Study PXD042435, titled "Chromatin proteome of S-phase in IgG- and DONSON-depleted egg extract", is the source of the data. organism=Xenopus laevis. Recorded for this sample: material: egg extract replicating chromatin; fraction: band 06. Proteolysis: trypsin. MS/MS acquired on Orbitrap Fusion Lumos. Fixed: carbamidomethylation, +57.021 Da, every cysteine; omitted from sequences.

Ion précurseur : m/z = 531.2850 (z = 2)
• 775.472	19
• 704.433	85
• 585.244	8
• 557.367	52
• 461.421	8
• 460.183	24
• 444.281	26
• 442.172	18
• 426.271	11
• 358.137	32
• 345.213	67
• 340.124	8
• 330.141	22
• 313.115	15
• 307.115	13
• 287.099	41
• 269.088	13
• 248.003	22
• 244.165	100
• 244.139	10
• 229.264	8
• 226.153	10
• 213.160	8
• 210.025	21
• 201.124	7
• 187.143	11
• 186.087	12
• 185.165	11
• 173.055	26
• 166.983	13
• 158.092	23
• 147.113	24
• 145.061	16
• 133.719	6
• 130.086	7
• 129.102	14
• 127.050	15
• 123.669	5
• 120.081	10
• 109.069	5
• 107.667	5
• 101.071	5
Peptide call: GDNAFLVTPK
ID confidence: confident
Lower-ranked matches: none
Modified residues: none; Elemental formula: C48H76N12O15; Calculated monoisotopic mass: 1060.5553 Da; Error: +0.1 ppm; Share of listed intensity explained: 75%; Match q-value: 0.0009; Neutral mass: 1060.555 Da; Order taken from the database: G1-D2
Fragment annotation:
120.081: F immonium
129.102: y1-H2O
130.086: y1-NH3
145.061: a2
147.113: y1
158.092: NA-CO internal
173.055: b2
185.165: LV-CO internal
186.087: NA internal
201.124: VT internal
213.160: LV internal
226.153: y2-H2O
244.165: y2
269.088: b3-H2O
287.099: b3
330.141: a4
340.124: b4-H2O
345.213: y3
358.137: b4
426.271: y4-H2O
444.281: y4
557.367: y5
704.433: y6
775.472: y7